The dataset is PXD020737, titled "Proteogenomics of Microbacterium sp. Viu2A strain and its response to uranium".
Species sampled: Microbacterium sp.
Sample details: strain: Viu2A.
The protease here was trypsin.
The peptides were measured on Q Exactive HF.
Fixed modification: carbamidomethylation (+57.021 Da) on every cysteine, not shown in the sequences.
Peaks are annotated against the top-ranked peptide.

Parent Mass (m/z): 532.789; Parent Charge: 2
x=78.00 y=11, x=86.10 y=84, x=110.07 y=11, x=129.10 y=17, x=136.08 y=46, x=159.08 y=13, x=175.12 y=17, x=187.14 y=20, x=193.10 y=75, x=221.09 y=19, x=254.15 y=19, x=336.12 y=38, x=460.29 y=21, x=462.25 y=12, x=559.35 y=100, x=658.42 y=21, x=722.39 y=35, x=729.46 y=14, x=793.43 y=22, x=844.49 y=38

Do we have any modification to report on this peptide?
Nope.

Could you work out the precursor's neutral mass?
M = (m/z − 1.00728) × 2 = 1063.563 Da.

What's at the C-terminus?
Arginine, written R.

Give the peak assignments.
y1 at 175.12; y4 at 460.29; y5 at 559.35; y6 at 658.42; y7 at 729.46; y8 at 844.49; b2 at 221.09; b3 at 336.12; a2 at 193.10; immonium L/I at 86.10; immonium Y at 136.08

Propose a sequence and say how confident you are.
GYDAVVALTR
Confidence: almost certain
Alternative assignments: nothing close

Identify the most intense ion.
m/z 559.35 is identified as y5, representing the last 5 residues (VALTR), charge 1+.